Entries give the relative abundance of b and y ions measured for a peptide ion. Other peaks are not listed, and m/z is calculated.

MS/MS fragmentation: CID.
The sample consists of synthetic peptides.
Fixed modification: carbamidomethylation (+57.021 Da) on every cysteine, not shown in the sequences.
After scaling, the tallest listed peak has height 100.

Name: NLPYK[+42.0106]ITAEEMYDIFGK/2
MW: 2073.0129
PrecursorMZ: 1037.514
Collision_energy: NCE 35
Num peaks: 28
351.2027 3 y3+
464.2867 2 y4+
488.2504 1 b4+
579.3137 2 y5+
658.3559 3 b5+
742.3770 5 y6+
771.4399 6 b6+
793.8922 2 y13++
872.4876 4 b7+
873.4175 5 y7+
923.9502 100 y15++
935.9502 1 b15++
943.5247 5 b8+
964.4609 1 b16++
980.4922 5 y16++
1002.4601 7 y8+
1072.5674 2 b9+
1131.5027 10 y9+
1201.6100 3 b10+
1202.5398 7 y10+
1303.5875 21 y11+
1332.6504 3 b11+
1416.6715 11 y12+
1495.7137 2 b12+
1586.7771 4 y13+
1723.8247 3 b14+
1846.8932 4 y15+
1870.8932 2 b15+

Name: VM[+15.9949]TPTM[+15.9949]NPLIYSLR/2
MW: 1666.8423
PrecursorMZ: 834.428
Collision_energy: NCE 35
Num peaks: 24
247.1111 4 b2+
288.2030 1 y2+
348.1588 11 b3+
375.2350 16 y3+
538.2984 63 y4+
612.3263 2 y10++
651.3824 13 y5+
660.8527 49 y11++
693.2946 4 b6+
711.3765 100 y12++
764.4665 2 y6+
784.8942 7 y13++
807.3375 12 b7+
861.5193 29 y7+
975.5622 15 y8+
1017.4744 4 b9+
1122.5975 4 y9+
1130.5585 25 b10+
1223.6453 4 y10+
1293.6217 11 b11+
1320.6980 56 y11+
1380.6538 1 b12+
1421.7457 32 y12+
1493.7378 2 b13+

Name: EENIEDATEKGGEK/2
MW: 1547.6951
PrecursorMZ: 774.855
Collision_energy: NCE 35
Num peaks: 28
259.0925 21 b2+
276.1554 4 y2+
333.1768 12 y3+
373.1354 3 b3+
390.1983 78 y4+
410.2140 1 y8++
467.7274 4 y9++
486.2195 6 b4+
518.2933 1 y5+
580.2593 40 b10++
588.7908 2 y11++
615.2620 4 b5+
637.2808 22 b12++
645.8123 100 y12++
647.3359 2 y6+
701.8021 12 b13++
710.3336 9 y13++
730.2890 2 b6+
748.3835 13 y7+
819.4207 1 y8+
902.3738 5 b8+
934.4476 52 y9+
1031.4164 10 b9+
1159.5114 32 b10+
1216.5328 5 b11+
1273.5543 3 b12+
1290.6172 15 y12+
1402.5968 13 b13+

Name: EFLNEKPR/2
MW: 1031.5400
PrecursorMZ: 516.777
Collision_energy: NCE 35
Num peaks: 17
175.1190 18 y1+
272.1717 100 y2+
277.1183 34 b2+
322.1797 31 y5++
378.7218 87 y6++
381.1951 4 b6++
390.2024 8 b3+
400.2667 100 y3+
429.7214 11 b7++
452.2560 79 y7++
504.2453 41 b4+
529.3093 45 y4+
633.2878 22 b5+
643.3522 85 y5+
756.4363 60 y6+
761.3828 6 b6+
858.4356 4 b7+

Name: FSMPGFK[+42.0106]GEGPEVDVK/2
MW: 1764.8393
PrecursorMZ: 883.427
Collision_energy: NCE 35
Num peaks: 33
361.2082 2 y3+
460.2766 2 y4+
512.2338 4 b9++
520.2224 1 b5+
540.7446 1 b10++
550.2852 1 y10++
589.3192 1 y5+
623.8193 2 y11++
652.3301 5 y12++
653.7922 6 b12++
667.2908 3 b6+
686.3719 5 y6+
700.8564 100 y13++
703.3265 2 b13++
743.3934 10 y7+
760.8400 2 b14++
766.3767 22 y14++
809.8927 3 y15++
810.3741 3 b15++
837.3964 10 b7+
872.4360 3 y8+
894.4178 2 b8+
929.4575 17 y9+
1023.4604 5 b9+
1080.4819 3 b10+
1099.5630 8 y10+
1246.6313 2 y11+
1303.6528 3 y12+
1306.5773 2 b12+
1400.7056 10 y13+
1405.6456 5 b13+
1520.6726 5 b14+
1619.7410 2 b15+

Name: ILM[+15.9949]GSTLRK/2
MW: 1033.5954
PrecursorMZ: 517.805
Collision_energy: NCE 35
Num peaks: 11
227.1754 15 b2+
303.2139 3 y2+
374.2108 12 b3+
404.7209 100 y7++
416.2980 6 y3+
444.7522 6 b8++
461.2629 62 y8++
604.3777 9 y5+
661.3992 59 y6+
808.4346 47 y7+
888.4971 9 b8+

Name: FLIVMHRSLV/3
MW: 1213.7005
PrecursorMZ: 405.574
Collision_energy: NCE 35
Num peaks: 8
261.1598 14 b2+
371.7051 3 y6++
421.2393 7 y7++
477.7813 100 y8++
534.3234 23 y9++
549.3181 2 b9++
611.3624 1 y5+
742.4028 2 y6+

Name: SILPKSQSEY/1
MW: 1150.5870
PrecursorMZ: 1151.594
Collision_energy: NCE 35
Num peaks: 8
613.2464 2 y5+
626.3872 3 b6+
741.3414 4 y6+
754.4457 7 b7+
838.3941 100 y7+
841.4778 4 b8+
951.4782 24 y8+
970.5204 13 b9+

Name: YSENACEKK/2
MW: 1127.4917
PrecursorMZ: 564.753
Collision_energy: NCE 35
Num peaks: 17
251.1026 18 b2+
275.2078 31 y2+
318.1627 1 y5++
375.1842 8 y6++
380.1452 4 b3+
404.2504 5 y3+
439.7055 37 y7++
483.2215 100 y8++
491.7004 12 b8++
494.1881 8 b4+
635.3181 28 y5+
725.2559 6 b6+
749.3610 68 y6+
854.2985 20 b7+
878.4036 56 y7+
965.4357 26 y8+
982.3935 19 b8+

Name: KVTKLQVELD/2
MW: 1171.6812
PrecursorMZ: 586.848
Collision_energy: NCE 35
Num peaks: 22
228.1707 7 b2+
247.1288 20 y2+
329.2183 9 b3+
349.7316 2 b6++
376.1714 6 y3+
399.2658 6 b7++
457.3133 15 b4+
463.7871 25 b8++
473.2662 3 y8++
475.2399 8 y4+
520.3292 100 b9++
522.8004 1 y9++
570.3973 27 b5+
603.2985 6 y5+
698.4559 23 b6+
716.3825 6 y6+
797.5244 40 b7+
844.4775 7 y7+
926.5670 42 b8+
945.5251 48 y8+
1039.6510 2 b9+
1044.5935 37 y9+

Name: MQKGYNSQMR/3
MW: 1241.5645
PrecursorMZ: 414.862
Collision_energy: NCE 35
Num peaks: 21
175.1190 6 y1+
260.1064 19 b2+
261.1287 6 y4++
304.6467 2 b5++
306.1594 17 y2+
318.1501 4 y5++
361.6682 4 b6++
388.2013 48 b3+
405.1842 23 b7++
428.1925 2 y7++
434.2180 23 y3+
445.2228 2 b4+
469.2134 6 b8++
492.2400 100 y8++
521.2501 33 y4+
534.7337 2 b9++
556.2693 67 y9++
608.2861 6 b5+
635.2930 4 y5+
722.3290 4 b6+
855.3777 2 y7+

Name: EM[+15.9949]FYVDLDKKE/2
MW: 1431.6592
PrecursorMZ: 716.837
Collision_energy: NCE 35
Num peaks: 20
276.1554 30 y2+
277.0853 20 b2+
404.2504 100 y3+
424.1537 15 b3+
505.2637 25 y8++
519.2773 35 y4+
578.7979 35 y9++
587.2170 25 b4+
632.3614 90 y5+
643.3103 45 b10++
652.3156 60 y10++
686.2854 45 b5+
747.3883 90 y6+
801.3124 25 b6+
846.4567 65 y7+
914.3964 15 b7+
1009.5201 70 y8+
1029.4233 45 b8+
1156.5885 60 y9+
1157.5183 35 b9+

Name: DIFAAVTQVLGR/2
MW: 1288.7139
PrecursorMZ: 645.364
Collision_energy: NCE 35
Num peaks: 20
229.1183 2 b2+
232.1404 48 y2+
345.2245 14 y3+
376.1867 5 b3+
444.2929 18 y4+
447.2238 7 b4+
518.2609 14 b5+
531.3087 17 y10++
572.3515 14 y5+
617.3293 30 b6+
673.3992 29 y6+
718.3770 12 b7+
772.4676 18 y7+
843.5047 14 y8+
846.4356 9 b8+
914.5418 7 y9+
945.5040 18 b9+
1058.5880 100 b10+
1061.6102 5 y10+
1115.6095 9 b11+

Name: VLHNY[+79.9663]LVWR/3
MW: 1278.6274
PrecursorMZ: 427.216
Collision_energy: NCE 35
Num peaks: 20
175.1190 6 y1+
213.1598 3 b2+
230.6370 8 y3++
232.6344 2 b4++
287.1790 2 y4++
350.2187 3 b3+
354.1493 29 b5++
361.1983 61 y2+
408.6938 49 y5++
410.6913 31 b6++
460.2667 100 y3+
464.2616 2 b4+
465.7153 4 y6++
534.2448 23 y7++
553.2651 3 b8++
573.3508 11 y4+
590.7868 23 y8++
707.2913 36 b5+
820.3753 22 b6+
919.4437 1 b7+